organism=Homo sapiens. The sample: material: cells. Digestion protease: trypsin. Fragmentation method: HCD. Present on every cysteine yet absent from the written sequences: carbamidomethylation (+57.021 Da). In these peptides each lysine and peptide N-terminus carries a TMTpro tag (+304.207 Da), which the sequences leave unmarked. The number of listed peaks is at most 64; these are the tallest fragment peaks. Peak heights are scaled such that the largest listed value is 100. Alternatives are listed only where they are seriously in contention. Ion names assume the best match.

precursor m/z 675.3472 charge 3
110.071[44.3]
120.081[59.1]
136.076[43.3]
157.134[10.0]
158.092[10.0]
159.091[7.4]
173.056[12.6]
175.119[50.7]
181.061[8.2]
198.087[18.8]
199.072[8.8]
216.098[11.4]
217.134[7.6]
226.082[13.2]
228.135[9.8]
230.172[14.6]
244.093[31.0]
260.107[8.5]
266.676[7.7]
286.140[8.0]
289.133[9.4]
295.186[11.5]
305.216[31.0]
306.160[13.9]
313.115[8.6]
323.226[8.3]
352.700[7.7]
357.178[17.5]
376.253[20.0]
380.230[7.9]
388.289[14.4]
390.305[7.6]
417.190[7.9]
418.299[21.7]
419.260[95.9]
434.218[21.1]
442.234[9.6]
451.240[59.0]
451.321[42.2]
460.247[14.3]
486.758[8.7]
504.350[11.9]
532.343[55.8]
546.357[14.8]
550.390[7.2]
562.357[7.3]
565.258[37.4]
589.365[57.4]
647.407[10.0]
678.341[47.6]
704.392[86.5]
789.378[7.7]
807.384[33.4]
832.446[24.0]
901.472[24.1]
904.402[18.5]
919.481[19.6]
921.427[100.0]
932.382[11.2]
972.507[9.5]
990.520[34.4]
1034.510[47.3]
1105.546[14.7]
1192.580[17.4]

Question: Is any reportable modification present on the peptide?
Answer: No, none to report.

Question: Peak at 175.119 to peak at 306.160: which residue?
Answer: Delta = 131.041; match: methionine (M) (residue mass 131.040).

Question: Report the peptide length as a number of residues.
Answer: Residues: 15.

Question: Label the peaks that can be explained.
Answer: y1 +R = 175.119; y2 +M = 306.160; y3 +Q = 434.218; y4 +M = 565.258; y5 +L = 678.341; y6 +E = 807.384; y7 +N = 921.427; y8 +I = 1034.510; y9 +A = 1105.546; y10 +S = 1192.580; b1 +N = 419.260; b2 +I = 532.343; b3 +G = 589.365; b4 +D = 704.392; b5 +Q = 832.446; b6 +S = 919.481; b7 +A = 990.520; y1-NH3 = 158.092; y2-NH3 = 289.133; y3-NH3 = 417.190; y6-H2O = 789.378; y7-NH3 = 904.402; b6-H2O = 901.472; b7-H2O = 972.507; a2 = 504.350; GD internal = 173.056; QS-H2O internal = 198.087; QS internal = 216.098; IN internal = 228.135; DQ internal = 244.093; MQ internal = 260.107; IGD internal = 286.140; INE internal = 357.178; whole tag = 305.216

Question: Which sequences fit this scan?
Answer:
* NIGDQSAINELMQMR [secure]